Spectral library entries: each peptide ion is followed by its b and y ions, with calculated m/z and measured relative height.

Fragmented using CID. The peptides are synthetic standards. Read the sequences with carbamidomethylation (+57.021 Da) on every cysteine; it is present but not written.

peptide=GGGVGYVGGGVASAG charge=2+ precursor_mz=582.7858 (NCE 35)
172.072 1 b3
234.108 9 y3
271.140 6 b4
305.146 12 y4
328.162 5 b5
404.214 3 y5
461.235 7 y6
491.225 72 b6
518.257 17 y7
575.278 32 y8
590.293 19 b7
647.315 17 b8
674.347 100 y9
704.336 5 b9
761.358 5 b10
837.410 12 y10
860.426 28 b11
894.432 20 y11
931.463 34 b12
993.500 4 y12
1018.495 20 b13
1050.521 1 y13
1089.532 1 b14

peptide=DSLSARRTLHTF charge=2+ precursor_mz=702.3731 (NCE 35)
203.066 1 b2
267.134 1 y2
316.150 1 b3
403.182 1 b4
404.193 3 y3
444.238 1 b8^2
465.767 1 y7^2
474.219 1 b5
500.780 1 b9^2
501.286 1 y8^2
517.277 2 y4
544.802 2 y9^2
569.310 9 b10^2
601.344 5 y10^2
618.325 3 y5
619.834 9 b11^2
630.321 4 b6
644.860 100 y11^2
774.426 4 y6
786.422 2 b7
887.469 1 b8
930.527 2 y7
1000.553 2 b9
1001.564 1 y8
1088.596 1 y9
1137.612 1 b10
1201.680 1 y10
1238.660 1 b11
1288.712 1 y11

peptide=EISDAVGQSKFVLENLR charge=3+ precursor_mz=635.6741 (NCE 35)
201.627 1 y3^2
243.134 4 b2
266.148 1 y4^2
288.203 1 y2
322.690 12 y5^2
330.166 1 b3
372.224 7 y6^2
402.246 14 y3
445.193 1 b4
445.758 12 y7^2
508.256 3 b10^2
509.806 9 y8^2
516.230 3 b5
531.289 43 y4
553.322 14 y9^2
581.791 8 b11^2
615.298 12 b6
617.351 34 y10^2
631.325 1 b12^2
644.373 87 y5
645.862 100 y11^2
672.320 3 b7
687.867 6 b13^2
695.396 49 y12^2
730.915 13 y13^2
743.441 32 y6
752.388 4 b14^2
788.428 13 y14^2
800.378 5 b8
831.944 79 y15^2
865.952 3 b16^2
887.411 4 b9
888.486 5 y16^2
890.509 21 y7
1015.505 2 b10
1018.604 1 y8
1105.636 1 y9
1162.574 2 b11
1233.695 1 y10
1261.642 1 b12
1389.785 1 y12

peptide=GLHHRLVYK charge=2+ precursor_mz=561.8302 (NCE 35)
223.119 3 b4^2
261.668 3 y4^2
301.169 8 b5^2
308.172 18 b3
310.176 62 y2
407.246 60 b7^2
409.245 10 y3
445.231 7 b4
476.777 65 y7^2
488.777 100 b8^2
522.329 37 y4
533.319 27 y8^2
678.430 20 y5
714.416 10 b6
813.484 99 b7
815.489 60 y6
952.548 1 y7
976.548 29 b8
1065.632 2 y8

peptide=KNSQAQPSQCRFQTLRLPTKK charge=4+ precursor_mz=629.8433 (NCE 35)
229.622 1 b4^2
237.158 1 y4^2
243.145 4 b2
248.169 1 y6^3
265.140 2 b5^2
275.208 1 y2
319.547 1 y8^3
329.169 1 b6^2
330.177 6 b3
362.233 1 y9^3
376.255 1 y3
411.256 1 y10^3
421.212 1 b8^2
428.292 1 y7^2
429.207 1 b11^3
458.236 3 b4
463.289 1 y11^3
473.308 2 y4
478.230 2 b12^3
485.241 1 b9^2
516.633 1 y12^3
529.273 9 b5
542.846 2 y9^2
554.599 1 b14^3
559.319 1 y13^3
565.256 1 b10^2
586.392 3 y5
588.330 2 y14^3
592.293 1 b15^3
643.307 2 b11^2
657.331 23 b6
663.367 5 y16^3
682.022 5 b17^3
687.046 20 y17^3
694.430 2 y11^2
714.373 1 b18^3
742.493 19 y6
748.055 16 b19^3
754.384 21 b7
774.446 8 y12^2
831.394 2 b14^2
838.475 6 y13^2
841.416 1 b8
855.577 1 y7
881.991 6 y14^2
887.936 1 b15^2
930.517 100 y15^2
965.987 6 b16^2
969.475 1 b9
994.547 15 y16^2
1022.529 12 b17^2
1030.065 24 y17^2
1071.055 1 b18^2
1084.684 1 y9
1094.094 4 y18^2
1121.579 43 b19^2
1129.505 1 b10
1137.610 1 y19^2
1231.752 1 y10
1432.675 1 b12

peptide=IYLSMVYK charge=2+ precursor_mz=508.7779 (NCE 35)
147.113 1 y1
277.155 35 b2
310.176 2 y2
314.162 1 y5^2
370.704 1 y6^2
390.239 6 b3
409.245 1 y3
452.236 1 y7^2
477.271 2 b4
540.285 2 y4
608.311 1 b5
627.317 18 y5
707.380 1 b6
740.401 100 y6
870.443 1 b7
903.464 8 y7

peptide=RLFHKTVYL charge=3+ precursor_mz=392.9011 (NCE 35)
132.102 14 y1
209.134 1 b3^2
270.192 2 b2
277.664 5 b4^2
295.165 9 y2
312.192 1 y5^2
341.711 10 b5^2
380.721 6 y6^2
417.261 8 b3
441.769 22 b7^2
454.255 1 y7^2
495.281 1 y4
510.797 1 y8^2
523.301 100 b8^2
554.320 10 b4
623.376 5 y5
682.415 1 b5
760.435 1 y6
783.462 1 b6
882.531 1 b7